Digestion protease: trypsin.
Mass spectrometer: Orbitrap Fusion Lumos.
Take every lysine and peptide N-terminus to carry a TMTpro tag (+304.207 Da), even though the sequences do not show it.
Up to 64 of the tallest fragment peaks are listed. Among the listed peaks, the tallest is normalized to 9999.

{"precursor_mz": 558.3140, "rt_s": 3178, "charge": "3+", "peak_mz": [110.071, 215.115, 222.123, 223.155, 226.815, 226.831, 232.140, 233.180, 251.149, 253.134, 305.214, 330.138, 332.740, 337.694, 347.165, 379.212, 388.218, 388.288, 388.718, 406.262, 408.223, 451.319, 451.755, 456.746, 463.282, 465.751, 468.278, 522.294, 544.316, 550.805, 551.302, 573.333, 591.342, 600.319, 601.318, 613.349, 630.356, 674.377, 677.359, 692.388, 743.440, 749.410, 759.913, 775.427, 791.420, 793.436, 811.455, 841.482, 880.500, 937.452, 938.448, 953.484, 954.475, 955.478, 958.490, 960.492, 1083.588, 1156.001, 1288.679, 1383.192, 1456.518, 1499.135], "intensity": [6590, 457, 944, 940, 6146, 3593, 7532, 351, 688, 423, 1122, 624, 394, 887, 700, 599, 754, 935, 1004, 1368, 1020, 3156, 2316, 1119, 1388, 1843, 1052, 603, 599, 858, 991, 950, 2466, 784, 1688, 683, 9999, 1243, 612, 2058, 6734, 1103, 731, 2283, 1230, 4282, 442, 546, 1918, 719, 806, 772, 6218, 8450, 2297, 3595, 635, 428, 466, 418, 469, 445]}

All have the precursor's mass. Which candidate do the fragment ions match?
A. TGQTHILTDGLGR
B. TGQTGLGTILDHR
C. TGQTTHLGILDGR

C fits best. The matched b and y ions number 5 for A, 6 for B and 14 for C.

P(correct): 0.99
Peak labels: 110.071 = imm H, 215.115 = y2-NH3, 223.155 = internal HL-CO, 232.140 = y2, 251.149 = internal HL, 305.214 = intact tag, 330.138 = y3-NH3, 347.165 = y3, 406.262 = b1, 456.746 = b6-H2O^2, 463.282 = b2, 465.751 = b6^2, 522.294 = b7^2, 550.805 = b8^2, 551.302 = b8^2 13C, 573.333 = y5, 591.342 = b3, 630.356 = y6, 674.377 = b4-H2O, 692.388 = b4, 743.440 = y7, 775.427 = b5-H2O, 793.436 = b5, 880.500 = y8